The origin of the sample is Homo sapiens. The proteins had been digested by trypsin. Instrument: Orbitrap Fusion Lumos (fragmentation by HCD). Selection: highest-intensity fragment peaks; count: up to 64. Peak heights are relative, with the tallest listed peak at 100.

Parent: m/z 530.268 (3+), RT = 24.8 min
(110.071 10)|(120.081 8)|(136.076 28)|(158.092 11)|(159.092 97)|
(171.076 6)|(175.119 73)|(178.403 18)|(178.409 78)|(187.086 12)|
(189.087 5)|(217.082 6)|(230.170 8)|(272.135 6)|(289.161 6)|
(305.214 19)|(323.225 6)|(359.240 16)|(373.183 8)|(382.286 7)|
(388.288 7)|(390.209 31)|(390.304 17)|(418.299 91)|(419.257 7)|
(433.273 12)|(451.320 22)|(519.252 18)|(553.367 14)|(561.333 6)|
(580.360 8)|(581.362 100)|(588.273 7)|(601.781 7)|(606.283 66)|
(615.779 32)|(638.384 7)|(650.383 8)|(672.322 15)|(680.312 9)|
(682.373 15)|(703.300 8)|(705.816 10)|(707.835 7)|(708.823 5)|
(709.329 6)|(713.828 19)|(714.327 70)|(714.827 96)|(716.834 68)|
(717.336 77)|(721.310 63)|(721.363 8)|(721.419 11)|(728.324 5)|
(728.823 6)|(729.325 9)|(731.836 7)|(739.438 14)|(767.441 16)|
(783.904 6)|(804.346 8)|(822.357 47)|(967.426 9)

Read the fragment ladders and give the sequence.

The precursor at m/z 530.268, charge 3+, has a neutral mass of 1587.782 Da.

y ladder (C-terminus first), start = water + proton (19.018):
y1 175.119: +156.101 = R
y2 289.161: +114.042 = N
y3 390.209: +101.048 = T
y4 519.252: +129.043 = E
y5 606.283: +87.031 = S
y6 721.310: +115.027 = D
y7 822.357: +101.047 = T
Whole peptide (MH+) minus the last y ion: 766.43 = a gap of unknown composition

b series (read from the N-terminus; start 1.007, a proton):
b1 418.299: +417.292 = L/I with the terminal +304.21
b2 581.362: +163.063 = Y
b3 767.441: +186.079 = W

[TMTpro]-LYWTDSETNR is the matched peptide, and its calculated mass is 1587.785 Da. Note that the steps do not separate L from I.

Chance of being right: 0.99
Interpreted peaks:
136.076 → imm(Y)
158.092 → y1-NH3
159.092 → imm(W)
175.119 → y1
189.087 → internal TD-CO
217.082 → internal TD
272.135 → y2-NH3
289.161 → y2
305.214 → whole tag
373.183 → y3-NH3
390.209 → y3
390.304 → a1
418.299 → b1
519.252 → y4
553.367 → a2
581.362 → b2
588.273 → y5-H2O
606.283 → y5
703.300 → y6-H2O
721.310 → y6
739.438 → a3
767.441 → b3
804.346 → y7-H2O
822.357 → y7